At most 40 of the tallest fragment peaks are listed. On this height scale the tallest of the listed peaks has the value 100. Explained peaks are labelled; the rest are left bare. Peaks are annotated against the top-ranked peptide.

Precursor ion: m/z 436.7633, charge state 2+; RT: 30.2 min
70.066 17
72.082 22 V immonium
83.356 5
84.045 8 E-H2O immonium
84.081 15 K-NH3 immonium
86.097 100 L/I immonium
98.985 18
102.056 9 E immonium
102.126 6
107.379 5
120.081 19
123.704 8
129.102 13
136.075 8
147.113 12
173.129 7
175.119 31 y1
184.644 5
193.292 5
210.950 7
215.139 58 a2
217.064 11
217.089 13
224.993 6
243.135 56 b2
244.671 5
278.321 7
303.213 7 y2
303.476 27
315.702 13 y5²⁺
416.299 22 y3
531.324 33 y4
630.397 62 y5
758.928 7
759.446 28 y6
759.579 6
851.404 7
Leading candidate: LEVDIKR
Probability: 0.99
Also possible: none
PTMs: none
Precursor mass error: -0.8 ppm
Explained intensity: 67%
Observed mass: 871.512 Da
Residues whose order the peaks leave open: none

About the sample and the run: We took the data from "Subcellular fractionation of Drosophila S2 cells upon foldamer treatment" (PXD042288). The sample was sourced from Drosophila melanogaster. Protease: trypsin. Instrument and fragmentation method: Q Exactive HF, HCD.